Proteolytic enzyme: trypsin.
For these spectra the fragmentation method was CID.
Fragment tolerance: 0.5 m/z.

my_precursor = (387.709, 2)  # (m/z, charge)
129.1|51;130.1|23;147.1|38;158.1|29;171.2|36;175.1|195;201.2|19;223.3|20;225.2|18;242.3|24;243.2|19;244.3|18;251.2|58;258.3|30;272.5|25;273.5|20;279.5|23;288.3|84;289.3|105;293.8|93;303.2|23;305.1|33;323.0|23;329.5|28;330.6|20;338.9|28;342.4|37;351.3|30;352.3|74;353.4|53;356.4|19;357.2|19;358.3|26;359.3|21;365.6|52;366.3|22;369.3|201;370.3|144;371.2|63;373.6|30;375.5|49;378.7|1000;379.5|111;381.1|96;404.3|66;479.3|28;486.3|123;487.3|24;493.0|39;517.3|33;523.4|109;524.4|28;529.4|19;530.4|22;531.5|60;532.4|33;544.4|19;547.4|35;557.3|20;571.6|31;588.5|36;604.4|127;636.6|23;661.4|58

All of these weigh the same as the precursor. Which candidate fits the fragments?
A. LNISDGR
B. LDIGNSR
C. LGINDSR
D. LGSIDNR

Choice D (LGSIDNR).

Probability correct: 99%
Fragment annotation:
175.1 y1
289.3 y2
404.3 y3
517.3 y4
604.4 y5
661.4 y6
171.2 b2
258.3 b3
486.3 b5
158.1 y1-NH3
293.8 y5-H2O²⁺
378.7 precursor-H2O²⁺
487.3 b5+i